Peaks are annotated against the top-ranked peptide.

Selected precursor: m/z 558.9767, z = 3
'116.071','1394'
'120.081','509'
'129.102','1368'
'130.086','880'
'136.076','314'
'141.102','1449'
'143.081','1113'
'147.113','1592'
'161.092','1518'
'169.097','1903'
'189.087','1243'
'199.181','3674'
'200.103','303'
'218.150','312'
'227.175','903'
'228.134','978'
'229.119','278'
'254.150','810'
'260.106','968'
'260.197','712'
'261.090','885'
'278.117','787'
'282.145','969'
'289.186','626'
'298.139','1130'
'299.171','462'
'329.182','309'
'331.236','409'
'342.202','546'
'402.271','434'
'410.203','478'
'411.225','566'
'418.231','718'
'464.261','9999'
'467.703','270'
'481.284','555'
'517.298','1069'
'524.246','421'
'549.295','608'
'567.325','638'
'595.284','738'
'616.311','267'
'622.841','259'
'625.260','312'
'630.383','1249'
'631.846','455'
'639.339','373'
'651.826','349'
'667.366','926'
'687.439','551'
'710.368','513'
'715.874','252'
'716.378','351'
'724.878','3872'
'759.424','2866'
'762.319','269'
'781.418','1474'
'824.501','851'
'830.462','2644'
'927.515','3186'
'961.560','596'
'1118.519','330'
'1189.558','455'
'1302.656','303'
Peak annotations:
y1+ +K 147.113
y2+ +L 260.197
y3+ +A 331.236
y4+ +A 402.271
y7+ +ATI 687.439
y8+ +H 824.501
y9+ +H 961.560
y9++ 481.284
y11++ +TA 567.325
y12++ +E 631.846
y13++ +A 667.366
y14++ +D 724.878
y15++ +L 781.418
b2+ +LL 227.175
b3+ +D 342.202
y1-H2O+ 129.102
y1-NH3+ 130.086
y12-H2O++ 622.841
y14-H2O++ 715.874
a2+ 199.181
y14-H2O++ 13C 716.378
Suggested sequence: LLDAETAHHATIAALK (99%)
Formula: C74H123N21O23
Monoisotopic mass: 1673.9101 Da
Precursor mass error: -1.1 ppm
Share of listed intensity explained: 32%
Cleavages seen: 12 of 15
Precursor neutral mass: 1673.908 Da
Residues whose order the peaks leave open: T6-A7, A10-I12
Another precursor seems to contribute: STPAELVEAAK (2+, m/z 558.30): b2+ 189.087, y2+ 218.150, y3+ 289.186, y4+ 418.231, y5+ 517.298, y6+ 630.383, y7+ 759.424, y8+ 830.462, y9+ 927.515

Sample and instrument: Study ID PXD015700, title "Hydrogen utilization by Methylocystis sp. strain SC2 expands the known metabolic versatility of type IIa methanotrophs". The origin of the sample is Methylocystis hydrogenophila. Experimental condition: strain: SC2; material: cells. Digestion was done with trypsin. MS used: Q Exactive.